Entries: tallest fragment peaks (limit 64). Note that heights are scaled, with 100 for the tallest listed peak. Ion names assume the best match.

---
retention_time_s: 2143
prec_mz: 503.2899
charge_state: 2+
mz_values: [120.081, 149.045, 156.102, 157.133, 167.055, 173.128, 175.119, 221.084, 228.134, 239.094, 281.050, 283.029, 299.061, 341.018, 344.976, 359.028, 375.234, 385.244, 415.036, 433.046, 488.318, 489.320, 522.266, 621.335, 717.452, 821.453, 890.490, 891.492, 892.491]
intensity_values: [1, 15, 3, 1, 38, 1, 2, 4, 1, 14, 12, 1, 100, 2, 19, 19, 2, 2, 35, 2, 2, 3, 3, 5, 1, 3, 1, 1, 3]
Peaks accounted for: [(621.335, "y5"), (522.266, "y4"), (892.491, "y7"), (821.453, "y6"), (175.119, "y1"), (385.244, "b3"), (157.133, "a2"), (120.081, "immonium F")]
First choice: LAK(lac)VFAER
Match probability: 40%

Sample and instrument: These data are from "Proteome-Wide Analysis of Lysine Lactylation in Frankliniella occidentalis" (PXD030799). The sample analysed here came from Frankliniella sp. BIOUG14947-G11. Protease for the digest: trypsin. MS2 spectra: HCD, acquired on Q Exactive HF.